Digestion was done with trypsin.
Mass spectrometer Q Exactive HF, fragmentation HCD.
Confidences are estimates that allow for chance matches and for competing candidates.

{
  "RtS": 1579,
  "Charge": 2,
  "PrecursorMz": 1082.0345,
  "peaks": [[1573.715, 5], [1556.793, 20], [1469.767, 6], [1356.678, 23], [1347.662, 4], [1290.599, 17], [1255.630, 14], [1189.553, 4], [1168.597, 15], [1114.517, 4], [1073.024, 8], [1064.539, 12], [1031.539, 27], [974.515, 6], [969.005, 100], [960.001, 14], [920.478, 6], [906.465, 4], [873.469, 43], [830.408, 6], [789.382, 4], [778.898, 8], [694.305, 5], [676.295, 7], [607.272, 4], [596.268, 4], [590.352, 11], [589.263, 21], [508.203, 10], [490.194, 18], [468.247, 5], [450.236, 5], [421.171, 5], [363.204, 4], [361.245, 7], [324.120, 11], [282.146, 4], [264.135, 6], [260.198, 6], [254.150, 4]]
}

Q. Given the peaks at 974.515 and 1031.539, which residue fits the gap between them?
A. Observed 57.024, residue mass 57.021, matched to glycine (G).

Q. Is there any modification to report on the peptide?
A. Yes, it bears cyclisation to pyroglutamate on the N-terminus.

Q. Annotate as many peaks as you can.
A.
260.198: y2 +LK
361.245: y3 +T
590.352: y5 +TQ
873.469: y8 +PGE
974.515: y9 +T
1031.539: y10 +G
1168.597: y11 +H
1255.630: y12 +S
1356.678: y13 +T
1469.767: y14 +I
1556.793: y15 +S
778.898: y15++
920.478: y18++ +PSV
969.005: y19++ +P
324.120: b3 +[-17.0265]-QDP
421.171: b4 +P
508.203: b5 +S
607.272: b6 +V
694.305: b7 +S
1189.553: b12
1290.599: b13 +T
1573.715: b16 +PGE
960.001: y19-H2O++
490.194: b5-H2O
589.263: b6-H2O
676.295: b7-H2O
789.382: b8-H2O
1114.517: b11-H2O
1073.024: precursor-H2O++
264.135: internal PPS-H2O
282.146: internal PPS
468.247: internal PPSVS

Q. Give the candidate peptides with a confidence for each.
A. [-17.0265]-QDPPSVSITSHGTPGETQTLK (99%)

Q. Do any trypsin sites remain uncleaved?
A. Missed sites: 0.

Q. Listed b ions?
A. b3, b4, b5, b6, b7, b12, b13 and b16.

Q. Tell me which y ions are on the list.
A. y2, y3, y5, y8, y9, y10, y11, y12, y13, y14, y15, y18 and y19.

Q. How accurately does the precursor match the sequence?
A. Calculation gives m/z 1082.0318, hence an error of +2.5 ppm.